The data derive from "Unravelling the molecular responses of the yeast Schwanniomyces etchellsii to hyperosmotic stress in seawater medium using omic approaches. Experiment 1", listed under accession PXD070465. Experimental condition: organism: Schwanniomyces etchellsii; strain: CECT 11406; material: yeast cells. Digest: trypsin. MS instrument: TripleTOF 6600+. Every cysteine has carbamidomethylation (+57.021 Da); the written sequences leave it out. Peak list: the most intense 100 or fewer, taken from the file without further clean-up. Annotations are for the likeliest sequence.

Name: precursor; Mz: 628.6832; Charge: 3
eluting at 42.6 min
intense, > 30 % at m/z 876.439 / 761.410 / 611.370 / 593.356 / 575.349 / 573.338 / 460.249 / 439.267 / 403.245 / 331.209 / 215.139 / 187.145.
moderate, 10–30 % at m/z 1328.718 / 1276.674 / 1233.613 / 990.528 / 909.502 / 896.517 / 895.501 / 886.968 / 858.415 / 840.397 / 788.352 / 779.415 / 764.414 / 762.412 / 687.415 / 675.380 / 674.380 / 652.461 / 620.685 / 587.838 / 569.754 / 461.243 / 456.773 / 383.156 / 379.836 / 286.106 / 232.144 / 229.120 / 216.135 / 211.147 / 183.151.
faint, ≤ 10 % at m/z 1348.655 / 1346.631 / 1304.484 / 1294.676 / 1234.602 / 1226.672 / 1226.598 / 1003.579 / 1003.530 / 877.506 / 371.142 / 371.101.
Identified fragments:
- y2, 232.14
- y3, 331.21
- y4, 460.25
- y5, 573.34
- y6, 674.38
- y7, 761.41
- y8, 876.44
- y11, 1233.61
- b2, 215.14
- b8, 895.50
- y8-H2O, 858.42
- b8-H2O, 877.51
- a2, 187.15
- int LD, 229.12
- y7 M+1, 762.41
First choice: TILPILDEIDSTIEVGR
Confidence: very strong
Alternatives: n/a
Molecular formula: C83H142N20O29
Calculated monoisotopic mass: 1883.0252 Da
Precursor error: +1.4 ppm
Explained intensity: 44%
Precursor neutral mass: 1883.028 Da
Stretches of unproven order: T1-I2, L3-L6, D7-E8, G16-R17